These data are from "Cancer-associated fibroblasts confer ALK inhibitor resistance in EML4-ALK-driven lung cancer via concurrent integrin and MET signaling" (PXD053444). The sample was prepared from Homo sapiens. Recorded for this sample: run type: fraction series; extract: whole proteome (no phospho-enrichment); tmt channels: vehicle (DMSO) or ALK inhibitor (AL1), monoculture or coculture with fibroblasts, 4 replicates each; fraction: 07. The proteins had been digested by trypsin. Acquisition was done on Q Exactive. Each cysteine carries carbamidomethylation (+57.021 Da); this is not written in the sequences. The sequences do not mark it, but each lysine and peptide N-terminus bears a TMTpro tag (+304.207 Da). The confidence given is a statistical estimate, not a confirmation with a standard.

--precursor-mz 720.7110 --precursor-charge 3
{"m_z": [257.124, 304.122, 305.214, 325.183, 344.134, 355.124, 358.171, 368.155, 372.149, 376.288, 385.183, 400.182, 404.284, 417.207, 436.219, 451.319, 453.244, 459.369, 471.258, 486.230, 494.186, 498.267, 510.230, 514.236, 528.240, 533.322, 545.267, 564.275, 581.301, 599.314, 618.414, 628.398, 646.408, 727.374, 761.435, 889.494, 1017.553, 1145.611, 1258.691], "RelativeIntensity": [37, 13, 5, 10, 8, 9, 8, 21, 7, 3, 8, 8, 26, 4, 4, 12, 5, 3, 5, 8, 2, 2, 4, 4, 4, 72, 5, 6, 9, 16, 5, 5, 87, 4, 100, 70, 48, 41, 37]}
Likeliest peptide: VEIDQQQLTQQQLNGN - 99%
Molecular formula: C84[13C]7H151N25[15N]2O33 | Calculated mass: 2159.1143 Da | Precursor error: -1.5 ppm | Bond coverage: 11 of 15 | From protein: PHD finger protein 6 (PHF6, Q8IWS0) | Location: 350-365 | Species: Homo sapiens | Neutral mass: 2159.111 Da | Residues whose order the peaks leave open: T9-Q11, N14-N16
Peak assignments: 257.124 internal-QQ; 304.122 y_3; 305.214 whole tag; 358.171 internal-TQQ; 372.149 internal-DQQ; 376.288 a_1; 385.183 internal-QQQ; 400.182 y_4-NH3; 404.284 b_1; 417.207 y_4; 471.258 internal-QQLT; 486.230 internal-TQQQ; 498.267 internal-QQQL; 528.240 y_5-NH3; 533.322 b_2; 545.267 y_5; 618.414 a_3; 628.398 b_3-H2O; 646.408 b_3; 761.435 b_4; 889.494 b_5; 1017.553 b_6; 1145.611 b_7; 1258.691 b_8